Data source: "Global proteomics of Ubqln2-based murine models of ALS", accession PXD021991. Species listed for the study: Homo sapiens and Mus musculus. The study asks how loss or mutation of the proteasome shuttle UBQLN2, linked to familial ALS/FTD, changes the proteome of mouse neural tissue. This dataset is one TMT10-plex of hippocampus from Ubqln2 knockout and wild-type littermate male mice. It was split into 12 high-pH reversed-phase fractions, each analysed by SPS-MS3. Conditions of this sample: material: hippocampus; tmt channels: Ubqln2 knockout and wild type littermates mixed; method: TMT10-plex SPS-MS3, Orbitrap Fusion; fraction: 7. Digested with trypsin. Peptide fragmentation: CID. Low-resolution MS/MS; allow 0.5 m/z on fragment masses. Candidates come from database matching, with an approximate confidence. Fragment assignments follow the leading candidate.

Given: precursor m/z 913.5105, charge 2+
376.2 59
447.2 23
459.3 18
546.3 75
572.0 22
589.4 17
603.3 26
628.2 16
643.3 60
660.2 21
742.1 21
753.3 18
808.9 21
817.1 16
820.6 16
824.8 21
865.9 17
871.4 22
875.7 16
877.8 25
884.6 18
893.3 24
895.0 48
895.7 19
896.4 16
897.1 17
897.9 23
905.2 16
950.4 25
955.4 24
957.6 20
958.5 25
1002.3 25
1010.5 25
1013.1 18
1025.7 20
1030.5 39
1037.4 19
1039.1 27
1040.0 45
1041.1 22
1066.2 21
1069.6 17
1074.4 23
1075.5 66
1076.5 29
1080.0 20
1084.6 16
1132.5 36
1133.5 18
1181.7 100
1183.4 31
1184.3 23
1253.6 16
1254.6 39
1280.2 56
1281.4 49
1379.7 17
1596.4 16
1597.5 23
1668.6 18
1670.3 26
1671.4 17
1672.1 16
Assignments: y1+ +K[TMT6plex] 376.2, y2+ +A 447.2, y3+ +V 546.3, y6+ +MYD 955.4, y7+ +E 1084.6, y8+ +V 1183.4, y9+ +A 1254.6, b2+ +[TMT6plex]-TQ 459.3, b4+ +LA 643.3, b5+ +V 742.1, b6+ +E 871.4, b7+ +M 1002.3, b10+ +YDV 1379.7, y8+ 13C 1184.3
Proposed sequence: [TMT6plex]-TQLAVEMYDVAK[TMT6plex]
Estimated confidence: near certain
PTMs: a TMT 6/10/11-plex tag on the N-terminus and a TMT 6/10/11-plex tag on K12
Elemental formula: C76[13C]8H138N16[15N]2O24S
Monoisotopic mass: 1825.0061 Da
Precursor mass error: +0.2 ppm
Explained intensity: 26%
Cleavages seen: 9 of 11
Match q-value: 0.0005
Source protein: RB1-inducible coiled-coil protein 1 (Rb1cc1, Q9ESK9)
Location: 119-130
Species: Mus musculus
Measured neutral mass: 1825.006 Da